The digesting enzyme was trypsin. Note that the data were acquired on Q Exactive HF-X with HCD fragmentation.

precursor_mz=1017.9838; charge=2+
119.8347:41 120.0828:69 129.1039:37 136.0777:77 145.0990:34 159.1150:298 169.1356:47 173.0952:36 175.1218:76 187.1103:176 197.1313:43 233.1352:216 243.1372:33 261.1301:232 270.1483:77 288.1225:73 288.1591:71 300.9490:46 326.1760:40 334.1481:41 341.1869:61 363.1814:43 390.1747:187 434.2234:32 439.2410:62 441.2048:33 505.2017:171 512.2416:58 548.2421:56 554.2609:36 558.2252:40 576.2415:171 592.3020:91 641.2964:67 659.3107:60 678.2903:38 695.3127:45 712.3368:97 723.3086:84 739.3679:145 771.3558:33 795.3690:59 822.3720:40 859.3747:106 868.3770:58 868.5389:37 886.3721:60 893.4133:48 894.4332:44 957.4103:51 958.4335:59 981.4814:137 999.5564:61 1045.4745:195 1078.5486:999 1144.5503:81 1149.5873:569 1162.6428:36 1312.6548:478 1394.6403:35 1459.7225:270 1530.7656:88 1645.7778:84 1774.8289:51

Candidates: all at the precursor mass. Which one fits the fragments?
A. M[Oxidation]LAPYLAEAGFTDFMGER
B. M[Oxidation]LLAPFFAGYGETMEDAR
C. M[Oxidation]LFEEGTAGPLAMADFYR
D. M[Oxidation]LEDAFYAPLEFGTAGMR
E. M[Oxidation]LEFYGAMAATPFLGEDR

D, sequence M[Oxidation]LEDAFYAPLEFGTAGMR. Matched b and y ions: 3 for A, 3 for B, 5 for C, 19 for D and 5 for E.

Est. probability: 0.99
Fragment matches: y1 175.1218 | y3 363.1814 | y4 434.2234 | y6 592.3020 | y7 739.3679 | y9 981.4814 | y10 1078.5486 | y11 1149.5873 | y12 1312.6548 | y13 1459.7225 | y14 1530.7656 | y15 1645.7778 | y16 1774.8289 | b2 261.1301 | b3 390.1747 | b4 505.2017 | b5 576.2415 | b6 723.3086 | b7 886.3721 | b8 957.4103 | b2-CH4SO 197.1313 | b3-CH4SO 326.1760 | b4-CH4SO 441.2048 | b5-CH4SO 512.2416 | b5-H2O 558.2252 | b6-CH4SO 659.3107 | b7-CH4SO 822.3720 | b7-H2O 868.3770 | b8-CH4SO 893.4133 | a2 233.1352 | a5 548.2421 | a6 695.3127 | internal TA-CO 145.0990 | internal TA 173.0952 | internal LE 243.1372 | immonium F 120.0828 | immonium Y 136.0777
Likely co-fragmented peptide: SVTADTGM[Oxidation]DVLTHAIESYVSVM[Oxidation]ASDYTR (3+, m/z 1017.82): b2 187.1103 | b3 288.1591 | y4 554.2609 | y5 641.2964 | y6 712.3368 | y7 859.3747 | y9 1045.4745 | y10 1144.5503 | y12 1394.6403